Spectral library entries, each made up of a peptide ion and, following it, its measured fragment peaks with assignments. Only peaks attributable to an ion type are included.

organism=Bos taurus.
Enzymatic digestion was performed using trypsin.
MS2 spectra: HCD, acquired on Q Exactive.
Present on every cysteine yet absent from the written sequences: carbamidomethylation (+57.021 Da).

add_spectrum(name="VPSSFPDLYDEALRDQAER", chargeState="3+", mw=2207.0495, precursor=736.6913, masses=np.array([157.098, 169.134, 175.119, 185.092, 197.128, 500.253, 503.256, 544.276, 703.668, 731.348, 739.865, 797.377, 845.903, 919.441, 962.954, 1054.995]), heights=np.array([9, 9, 9, 13, 13, 8, 9, 8, 54, 10, 15, 7, 100, 19, 32, 13]), label=["internal-PS-CO", "a2", "y1", "internal-PS", "b2", "b5-H2O", "y4", "y9++", "y18+++", "y12-NH3++", "y12++", "y13++", "y14++", "y15++", "y16++", "y18++"])
Posterior probability: 0.99